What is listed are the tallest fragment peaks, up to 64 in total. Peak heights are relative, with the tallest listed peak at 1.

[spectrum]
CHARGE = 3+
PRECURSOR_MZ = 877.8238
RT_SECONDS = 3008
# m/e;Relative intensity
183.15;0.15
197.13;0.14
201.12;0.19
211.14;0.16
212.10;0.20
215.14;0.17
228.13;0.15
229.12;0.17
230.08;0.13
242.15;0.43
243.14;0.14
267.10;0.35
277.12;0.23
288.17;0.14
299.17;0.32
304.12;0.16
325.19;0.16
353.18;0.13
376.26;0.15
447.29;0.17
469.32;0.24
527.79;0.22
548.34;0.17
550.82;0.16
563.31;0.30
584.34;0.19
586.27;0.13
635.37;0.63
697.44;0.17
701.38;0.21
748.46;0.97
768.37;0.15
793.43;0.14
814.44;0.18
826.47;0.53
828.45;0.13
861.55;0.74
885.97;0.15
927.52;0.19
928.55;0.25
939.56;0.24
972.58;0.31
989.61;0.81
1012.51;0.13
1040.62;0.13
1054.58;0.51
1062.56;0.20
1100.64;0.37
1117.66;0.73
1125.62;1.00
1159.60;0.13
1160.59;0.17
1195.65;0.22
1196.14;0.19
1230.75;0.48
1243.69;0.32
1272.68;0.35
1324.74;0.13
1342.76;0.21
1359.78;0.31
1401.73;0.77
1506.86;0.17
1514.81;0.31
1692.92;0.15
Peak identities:
201.12	internal LS
215.14	internal LE-CO
228.13	internal AGV
229.12	internal DL
242.15	internal LQ
243.14	internal LE
277.12	internal FE
376.26	y3
447.29	y4
469.32	b5
527.79	b10^2
548.34	y5
550.82	y10-NH3^2
563.31	b11^2
584.34	b6
635.37	y6
701.38	b13^2
748.46	y7
826.47	b8
861.55	y8
885.97	b16^2
939.56	b9
972.58	y9-NH3
989.61	y9
1054.58	b10
1100.64	y10-NH3
1117.66	y10
1125.62	b11
1195.65	y22^2
1230.75	y11
1243.69	y23-NH3^2
1272.68	b12
1342.76	y12-NH3
1359.78	y12
1401.73	b13
1506.86	y13
1514.81	b14
1692.92	y15
Peptide candidates:
1) KLAGVDLEIDAFELQQILSTATKK (99%)
Theoretical neutral mass: 2630.4531 Da; Error: -1.3 ppm; Backbone bonds with an ion: 17 of 23; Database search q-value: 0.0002

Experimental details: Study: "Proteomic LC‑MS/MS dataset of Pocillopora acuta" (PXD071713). Taxon: Pocillopora acuta. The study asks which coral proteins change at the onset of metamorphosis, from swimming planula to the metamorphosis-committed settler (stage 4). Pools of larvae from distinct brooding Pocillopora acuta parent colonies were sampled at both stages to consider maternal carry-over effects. Recorded for this sample: material: whole larvae (pool of 10); time: stage 4 settler. Cleaved with trypsin. The instrument in this experiment was Q Exactive HF; ions were fragmented by HCD.